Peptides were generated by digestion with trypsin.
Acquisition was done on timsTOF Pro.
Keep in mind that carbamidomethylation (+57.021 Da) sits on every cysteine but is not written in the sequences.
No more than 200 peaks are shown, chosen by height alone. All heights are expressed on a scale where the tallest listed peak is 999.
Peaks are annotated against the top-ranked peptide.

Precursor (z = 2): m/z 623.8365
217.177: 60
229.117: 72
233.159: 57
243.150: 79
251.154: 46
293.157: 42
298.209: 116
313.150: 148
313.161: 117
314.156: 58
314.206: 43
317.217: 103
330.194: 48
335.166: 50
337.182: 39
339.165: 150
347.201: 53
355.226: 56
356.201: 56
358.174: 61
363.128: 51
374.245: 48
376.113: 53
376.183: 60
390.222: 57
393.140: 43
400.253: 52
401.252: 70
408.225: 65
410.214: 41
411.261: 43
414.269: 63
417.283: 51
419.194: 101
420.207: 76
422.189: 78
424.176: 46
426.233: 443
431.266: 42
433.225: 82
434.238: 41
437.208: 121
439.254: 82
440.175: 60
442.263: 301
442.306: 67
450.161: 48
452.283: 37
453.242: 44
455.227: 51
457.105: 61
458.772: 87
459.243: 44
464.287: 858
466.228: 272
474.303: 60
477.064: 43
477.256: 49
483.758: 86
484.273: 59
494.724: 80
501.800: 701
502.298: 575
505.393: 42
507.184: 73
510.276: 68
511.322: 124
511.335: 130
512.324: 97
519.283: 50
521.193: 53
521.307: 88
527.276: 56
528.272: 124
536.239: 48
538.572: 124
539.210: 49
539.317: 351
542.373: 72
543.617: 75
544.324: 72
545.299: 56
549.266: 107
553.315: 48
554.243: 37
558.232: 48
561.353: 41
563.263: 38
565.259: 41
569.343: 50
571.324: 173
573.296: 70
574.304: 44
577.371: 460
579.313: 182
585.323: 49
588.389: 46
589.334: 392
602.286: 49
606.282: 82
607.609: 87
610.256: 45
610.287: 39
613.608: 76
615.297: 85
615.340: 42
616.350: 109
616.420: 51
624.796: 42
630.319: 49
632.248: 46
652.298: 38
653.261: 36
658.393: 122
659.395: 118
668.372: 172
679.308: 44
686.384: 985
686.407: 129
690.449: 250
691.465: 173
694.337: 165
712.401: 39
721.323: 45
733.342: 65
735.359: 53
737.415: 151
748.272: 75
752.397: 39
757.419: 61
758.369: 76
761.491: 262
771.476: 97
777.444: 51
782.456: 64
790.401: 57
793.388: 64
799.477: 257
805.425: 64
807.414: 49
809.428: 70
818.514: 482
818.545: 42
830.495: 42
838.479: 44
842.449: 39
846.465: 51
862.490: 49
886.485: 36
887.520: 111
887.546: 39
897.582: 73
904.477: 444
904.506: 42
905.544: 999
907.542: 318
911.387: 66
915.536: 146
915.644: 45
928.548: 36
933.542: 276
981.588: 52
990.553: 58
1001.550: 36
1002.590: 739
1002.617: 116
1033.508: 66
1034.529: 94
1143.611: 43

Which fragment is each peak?
- 317.217: y3
- 464.287: y4
- 577.371: y5
- 690.449: y6
- 761.491: y7
- 818.514: y8
- 905.544: y9
- 1002.590: y10
- 501.800: y10²⁺
- 401.252: y8-NH3²⁺
- 539.210: b6-H2O
- 652.298: b7-H2O
- 313.150: PSGA internal
- 374.245: LLF internal
- 426.233: PSGAL internal
- 431.266: LFIG internal
- 539.317: PSGALL internal
- 314.156: PSGA internal isotope
- 502.298: y10²⁺ isotope

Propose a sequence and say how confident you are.
DEPSGALLFIGK 0.99

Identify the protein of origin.
Serpin domain-containing protein (A0A8C2KW22, Cyprinus carpio), residues 387 to 398 (other genes whose proteins hold it: 4).